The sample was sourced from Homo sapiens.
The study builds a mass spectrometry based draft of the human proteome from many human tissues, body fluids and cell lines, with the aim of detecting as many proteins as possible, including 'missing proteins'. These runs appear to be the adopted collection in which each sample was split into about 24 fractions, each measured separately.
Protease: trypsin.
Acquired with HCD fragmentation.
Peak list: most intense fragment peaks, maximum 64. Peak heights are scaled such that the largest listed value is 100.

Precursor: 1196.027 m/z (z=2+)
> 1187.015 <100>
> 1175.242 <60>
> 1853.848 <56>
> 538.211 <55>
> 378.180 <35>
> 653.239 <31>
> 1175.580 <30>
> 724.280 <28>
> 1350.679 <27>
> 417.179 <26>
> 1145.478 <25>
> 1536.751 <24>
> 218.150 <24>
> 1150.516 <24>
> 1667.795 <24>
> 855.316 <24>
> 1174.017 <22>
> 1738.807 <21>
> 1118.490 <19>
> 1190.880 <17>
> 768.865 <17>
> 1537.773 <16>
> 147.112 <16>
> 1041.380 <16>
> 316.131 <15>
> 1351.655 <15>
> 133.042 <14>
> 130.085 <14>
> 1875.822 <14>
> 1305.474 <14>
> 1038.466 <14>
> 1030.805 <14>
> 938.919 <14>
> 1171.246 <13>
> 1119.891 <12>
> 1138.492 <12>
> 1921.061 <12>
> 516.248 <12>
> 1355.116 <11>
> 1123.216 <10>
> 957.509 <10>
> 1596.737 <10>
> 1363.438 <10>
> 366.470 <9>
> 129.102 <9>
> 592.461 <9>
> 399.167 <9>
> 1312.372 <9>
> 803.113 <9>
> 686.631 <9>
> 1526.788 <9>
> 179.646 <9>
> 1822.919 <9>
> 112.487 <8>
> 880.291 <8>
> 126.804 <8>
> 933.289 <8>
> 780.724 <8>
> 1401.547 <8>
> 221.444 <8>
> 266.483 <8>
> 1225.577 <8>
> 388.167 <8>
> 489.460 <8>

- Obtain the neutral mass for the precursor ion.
  M = (m/z − 1.00728) × 2 = 2390.039 Da.

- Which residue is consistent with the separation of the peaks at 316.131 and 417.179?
  That is a gap of 101.048, so it matches threonine (T) (residue mass 101.048).

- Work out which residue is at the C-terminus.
  Lysine (K).

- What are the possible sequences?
  (ac)-LC(cam)TVATLRETYGEMADC(cam)C(cam)AK
Assignment confidence: 0.99

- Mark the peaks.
  147.112 is y1 +K, 218.150 is y2 +A, 378.180 is y3 +C(cam), 538.211 is y4 +C(cam), 653.239 is y5 +D, 724.280 is y6 +A, 855.316 is y7 +M, 1041.380 is y9 +GE, 1305.474 is y11 +TY, 1875.822 is y16, 1038.466 is y18(2+) +TV, 1118.490 is y19(2+) +C(cam), 316.131 is b2 +(ac)-LC(cam), 417.179 is b3 +T, 516.248 is b4 +V, 957.509 is b8, 1350.679 is b11 +ETY, 1536.751 is b13 +GE, 768.865 is b13(2+), 1667.795 is b14 +M, 1738.807 is b15 +A, 1853.848 is b16 +D, 129.102 is y1-18, 130.085 is y1-17, 399.167 is b3-18, 1187.015 is precursor-18(2+), 133.042 is imm. C(cam)

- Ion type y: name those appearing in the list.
  y1, y2, y3, y4, y5, y6, y7, y9, y11, y16, y18 and y19.

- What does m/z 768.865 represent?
  For m/z 768.865, the assignment is b13(2+): the first 13 residues (LCTVATLRETYGE), charge 2+.

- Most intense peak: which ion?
  What appears at m/z 1187.015 is precursor-18(2+), namely the whole peptide after loss of water.

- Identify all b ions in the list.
  b2, b3, b4, b8, b11, b13, b14, b15 and b16.